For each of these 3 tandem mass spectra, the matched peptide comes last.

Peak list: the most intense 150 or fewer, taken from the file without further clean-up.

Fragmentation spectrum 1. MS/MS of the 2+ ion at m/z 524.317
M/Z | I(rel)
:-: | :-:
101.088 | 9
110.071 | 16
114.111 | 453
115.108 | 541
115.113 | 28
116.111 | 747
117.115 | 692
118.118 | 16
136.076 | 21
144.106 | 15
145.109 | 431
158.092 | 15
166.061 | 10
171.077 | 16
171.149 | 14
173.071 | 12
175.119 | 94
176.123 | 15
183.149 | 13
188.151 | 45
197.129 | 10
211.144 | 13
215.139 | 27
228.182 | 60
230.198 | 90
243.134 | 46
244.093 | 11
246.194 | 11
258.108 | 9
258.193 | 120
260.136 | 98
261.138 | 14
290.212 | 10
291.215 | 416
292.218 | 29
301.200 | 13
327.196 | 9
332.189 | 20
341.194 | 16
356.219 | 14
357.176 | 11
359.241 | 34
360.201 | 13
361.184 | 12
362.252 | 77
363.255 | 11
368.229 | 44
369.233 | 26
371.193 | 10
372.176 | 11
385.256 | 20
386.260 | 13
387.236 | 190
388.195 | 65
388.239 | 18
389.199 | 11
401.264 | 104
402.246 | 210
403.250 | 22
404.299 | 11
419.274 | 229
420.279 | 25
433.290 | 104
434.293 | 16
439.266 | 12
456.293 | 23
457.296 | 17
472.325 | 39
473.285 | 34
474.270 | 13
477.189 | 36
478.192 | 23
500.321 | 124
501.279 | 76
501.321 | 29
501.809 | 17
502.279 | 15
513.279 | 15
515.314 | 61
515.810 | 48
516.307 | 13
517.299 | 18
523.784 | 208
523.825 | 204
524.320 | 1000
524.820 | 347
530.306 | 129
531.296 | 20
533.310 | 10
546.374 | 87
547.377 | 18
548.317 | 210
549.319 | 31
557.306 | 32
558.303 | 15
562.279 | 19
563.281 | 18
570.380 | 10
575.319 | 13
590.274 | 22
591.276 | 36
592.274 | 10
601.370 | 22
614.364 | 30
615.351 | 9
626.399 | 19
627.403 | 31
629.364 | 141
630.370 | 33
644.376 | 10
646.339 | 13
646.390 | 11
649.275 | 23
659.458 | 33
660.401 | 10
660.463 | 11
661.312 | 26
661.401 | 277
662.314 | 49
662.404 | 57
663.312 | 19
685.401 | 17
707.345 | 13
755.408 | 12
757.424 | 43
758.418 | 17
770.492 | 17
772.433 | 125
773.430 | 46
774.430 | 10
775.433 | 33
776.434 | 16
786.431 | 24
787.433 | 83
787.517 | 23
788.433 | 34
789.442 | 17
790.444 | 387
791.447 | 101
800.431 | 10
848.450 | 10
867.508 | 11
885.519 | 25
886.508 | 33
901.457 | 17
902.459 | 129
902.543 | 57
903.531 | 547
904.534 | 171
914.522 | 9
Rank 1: (+144.10)-LELDAAK(+144.10)
Certainty: near certain
Other candidates: none
Chemical formula: C41[13C]6H82N10[15N]2O14
Species: Mus musculus
Observed mass: 1046.619 Da
Peak labels:
m/z 114.111: tag reporter
m/z 115.108: tag reporter
m/z 115.113: tag reporter
m/z 116.111: tag reporter
m/z 117.115: tag reporter
m/z 118.118: tag reporter isotope
m/z 145.109: whole tag
m/z 230.198: a1
m/z 258.108: int DAA
m/z 258.193: b1
m/z 291.215: y1
m/z 292.218: y1 isotope
m/z 359.241: a2
m/z 362.252: y2
m/z 363.255: y2 isotope
m/z 371.193: int LDAA
m/z 387.236: b2
m/z 388.239: b2 isotope
m/z 433.290: y3
m/z 434.293: y3 isotope
m/z 472.325: a3
m/z 500.321: b3
m/z 501.321: b3 isotope
m/z 515.314: precursor-H2O^2+
m/z 524.320: precursor^2+
m/z 524.820: precursor^2+ isotope
m/z 530.306: y4-H2O
m/z 531.296: y4-NH3
m/z 548.317: y4
m/z 549.319: y4 isotope
m/z 615.351: b4
m/z 644.376: y5-NH3
m/z 661.401: y5
m/z 662.404: y5 isotope
m/z 757.424: b6
m/z 772.433: y6-H2O
m/z 773.430: y6-H2O isotope
m/z 774.430: y6-H2O 2nd isotope
m/z 790.444: y6
m/z 791.447: y6 isotope

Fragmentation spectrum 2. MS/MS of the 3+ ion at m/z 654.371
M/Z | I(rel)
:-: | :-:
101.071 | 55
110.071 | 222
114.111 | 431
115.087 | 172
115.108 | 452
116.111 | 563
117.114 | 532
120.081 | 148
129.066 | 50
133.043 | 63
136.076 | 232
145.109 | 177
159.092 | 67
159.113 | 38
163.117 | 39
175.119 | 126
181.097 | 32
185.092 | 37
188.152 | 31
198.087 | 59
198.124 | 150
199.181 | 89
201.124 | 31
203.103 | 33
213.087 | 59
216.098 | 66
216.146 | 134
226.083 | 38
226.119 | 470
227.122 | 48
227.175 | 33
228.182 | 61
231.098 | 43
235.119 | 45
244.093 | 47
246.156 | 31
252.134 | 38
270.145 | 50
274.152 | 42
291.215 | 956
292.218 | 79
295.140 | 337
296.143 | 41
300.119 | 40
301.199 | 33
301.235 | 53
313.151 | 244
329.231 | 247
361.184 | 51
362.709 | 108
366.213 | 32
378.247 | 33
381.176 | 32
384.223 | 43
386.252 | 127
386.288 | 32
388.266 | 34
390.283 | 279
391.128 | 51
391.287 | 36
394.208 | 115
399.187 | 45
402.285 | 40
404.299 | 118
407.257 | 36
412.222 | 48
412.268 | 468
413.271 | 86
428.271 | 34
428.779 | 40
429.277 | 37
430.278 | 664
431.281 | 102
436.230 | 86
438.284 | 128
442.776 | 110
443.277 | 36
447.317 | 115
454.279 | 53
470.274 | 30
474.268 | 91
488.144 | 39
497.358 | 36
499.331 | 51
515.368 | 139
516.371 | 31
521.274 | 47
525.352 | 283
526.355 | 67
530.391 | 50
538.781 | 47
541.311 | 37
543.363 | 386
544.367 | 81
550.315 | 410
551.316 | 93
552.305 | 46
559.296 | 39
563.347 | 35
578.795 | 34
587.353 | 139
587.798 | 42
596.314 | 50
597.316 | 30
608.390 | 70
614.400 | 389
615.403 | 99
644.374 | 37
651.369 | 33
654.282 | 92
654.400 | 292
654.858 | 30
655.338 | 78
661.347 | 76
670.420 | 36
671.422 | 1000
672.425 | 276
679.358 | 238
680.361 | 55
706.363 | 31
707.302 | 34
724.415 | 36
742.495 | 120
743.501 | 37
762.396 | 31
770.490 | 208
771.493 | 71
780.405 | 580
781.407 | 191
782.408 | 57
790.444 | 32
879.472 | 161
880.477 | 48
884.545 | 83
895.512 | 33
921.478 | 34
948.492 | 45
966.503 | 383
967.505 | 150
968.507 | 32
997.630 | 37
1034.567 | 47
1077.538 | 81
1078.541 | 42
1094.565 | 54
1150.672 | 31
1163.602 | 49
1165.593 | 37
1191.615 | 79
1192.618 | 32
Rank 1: (+144.10)-AITIAGVPQSVTEC(+57.02)VK(+144.10)
Certainty: near certain
Other candidates: none
Chemical formula: C80[13C]6H149N21[15N]2O26S
Species: Mus musculus
Observed mass: 1960.091 Da
Peak labels:
m/z 101.071: Imm-Q
m/z 114.111: tag reporter
m/z 115.108: tag reporter
m/z 116.111: tag reporter
m/z 117.114: tag reporter
m/z 129.066: int AG
m/z 133.043: Imm-C(cam)
m/z 145.109: whole tag
m/z 188.152: a1
m/z 198.087: int QS-H2O
m/z 198.124: int PQ-CO
m/z 201.124: int VT
m/z 203.103: int TE-CO
m/z 213.087: int TE-H2O
m/z 216.098: int QS
m/z 216.146: b1
m/z 226.119: int PQ
m/z 227.122: int PQ isotope
m/z 231.098: int TE
m/z 291.215: y1
m/z 292.218: y1 isotope
m/z 295.140: int PQS-H2O
m/z 296.143: int PQS-H2O isotope
m/z 301.235: a2
m/z 313.151: int PQS
m/z 329.231: b2
m/z 390.283: y2
m/z 391.128: int TEC(+57.02)
m/z 391.287: y2 isotope
m/z 402.285: a3
m/z 412.222: int VPQS
m/z 412.268: b3-H2O
m/z 413.271: b3-H2O isotope
m/z 430.278: b3
m/z 431.281: b3 isotope
m/z 515.368: a4
m/z 516.371: a4 isotope
m/z 525.352: b4-H2O
m/z 526.355: b4-H2O isotope
m/z 538.781: y8-H2O^2+
m/z 543.363: b4
m/z 544.367: b4 isotope
m/z 550.315: y3
m/z 551.316: y3 isotope
m/z 587.798: y9-NH3^2+
m/z 596.314: y9^2+
m/z 614.400: b5
m/z 615.403: b5 isotope
m/z 661.347: y4-H2O
m/z 671.422: b6
m/z 672.425: b6 isotope
m/z 679.358: y4
m/z 680.361: y4 isotope
m/z 742.495: a7
m/z 743.501: a7 isotope
m/z 762.396: y5-H2O
m/z 770.490: b7
m/z 771.493: b7 isotope
m/z 780.405: y5
m/z 781.407: y5 isotope
m/z 782.408: y5 2nd isotope
m/z 879.472: y6
m/z 880.477: y6 isotope
m/z 948.492: y7-H2O
m/z 966.503: y7
m/z 967.505: y7 isotope
m/z 968.507: y7 2nd isotope
m/z 1077.538: y8-NH3
m/z 1078.541: y8-NH3 isotope
m/z 1094.565: y8
m/z 1191.615: y9
m/z 1192.618: y9 isotope

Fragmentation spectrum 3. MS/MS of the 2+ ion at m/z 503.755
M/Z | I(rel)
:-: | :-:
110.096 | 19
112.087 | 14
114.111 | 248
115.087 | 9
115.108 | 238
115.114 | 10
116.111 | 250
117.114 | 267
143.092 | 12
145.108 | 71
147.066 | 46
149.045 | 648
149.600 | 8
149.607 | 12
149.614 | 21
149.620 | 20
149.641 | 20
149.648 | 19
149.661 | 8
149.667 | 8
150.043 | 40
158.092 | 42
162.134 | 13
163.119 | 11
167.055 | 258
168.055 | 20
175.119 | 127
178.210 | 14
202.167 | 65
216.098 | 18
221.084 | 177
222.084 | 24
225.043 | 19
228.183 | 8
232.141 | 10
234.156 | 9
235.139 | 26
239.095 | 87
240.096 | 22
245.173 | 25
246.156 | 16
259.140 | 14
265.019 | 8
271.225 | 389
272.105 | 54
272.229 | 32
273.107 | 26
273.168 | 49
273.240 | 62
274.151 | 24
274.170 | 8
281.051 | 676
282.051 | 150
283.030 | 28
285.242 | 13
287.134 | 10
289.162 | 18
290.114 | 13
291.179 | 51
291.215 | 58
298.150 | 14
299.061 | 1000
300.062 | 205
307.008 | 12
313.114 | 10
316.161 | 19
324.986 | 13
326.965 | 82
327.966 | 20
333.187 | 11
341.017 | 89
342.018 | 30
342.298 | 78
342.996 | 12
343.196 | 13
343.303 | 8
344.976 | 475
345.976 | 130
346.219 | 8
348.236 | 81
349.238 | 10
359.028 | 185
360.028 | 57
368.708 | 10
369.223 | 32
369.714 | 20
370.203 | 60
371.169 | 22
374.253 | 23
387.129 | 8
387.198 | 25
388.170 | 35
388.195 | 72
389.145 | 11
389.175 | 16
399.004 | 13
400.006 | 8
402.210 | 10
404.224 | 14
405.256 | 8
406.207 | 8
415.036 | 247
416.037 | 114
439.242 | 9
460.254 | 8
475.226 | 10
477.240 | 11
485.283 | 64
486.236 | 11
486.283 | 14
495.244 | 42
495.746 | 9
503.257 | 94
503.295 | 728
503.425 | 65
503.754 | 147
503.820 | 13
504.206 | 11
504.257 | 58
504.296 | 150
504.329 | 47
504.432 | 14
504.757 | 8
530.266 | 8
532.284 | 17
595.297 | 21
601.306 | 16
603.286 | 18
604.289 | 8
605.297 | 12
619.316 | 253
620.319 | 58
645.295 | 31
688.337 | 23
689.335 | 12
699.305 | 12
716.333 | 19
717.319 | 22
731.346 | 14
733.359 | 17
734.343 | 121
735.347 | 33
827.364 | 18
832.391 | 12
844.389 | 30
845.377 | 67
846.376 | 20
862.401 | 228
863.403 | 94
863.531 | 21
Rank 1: (+144.10)-EQQASGSR
Certainty: very likely
Other candidates: none
Chemical formula: C36[13C]3H67N14[15N]O16
Species: Mus musculus
Observed mass: 1005.495 Da
Peak labels:
m/z 112.087: Imm-R-NH3
m/z 114.111: tag reporter
m/z 115.108: tag reporter
m/z 115.114: tag reporter
m/z 116.111: tag reporter
m/z 117.114: tag reporter
m/z 145.108: whole tag
m/z 158.092: y1-NH3
m/z 175.119: y1
m/z 246.156: a1
m/z 274.151: b1
m/z 388.195: y4-H2O
m/z 402.210: b2
m/z 406.207: y4
m/z 477.240: y5
m/z 495.244: precursor-NH3^2+
m/z 495.746: precursor-NH3^2+ isotope
m/z 503.754: precursor^2+
m/z 504.257: precursor^2+ isotope
m/z 530.266: b3
m/z 601.306: b4
m/z 605.297: y6
m/z 688.337: b5
m/z 689.335: b5 isotope
m/z 716.333: y7-NH3
m/z 733.359: y7
m/z 832.391: b7

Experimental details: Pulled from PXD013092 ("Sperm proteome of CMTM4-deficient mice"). Derived from Mus musculus. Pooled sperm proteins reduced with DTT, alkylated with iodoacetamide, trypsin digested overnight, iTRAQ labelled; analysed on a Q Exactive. Sample conditions: material: sperm; itraq mix: Cmtm4 knockout and wild type. Proteins were digested with trypsin. Acquisition was done on Q Exactive.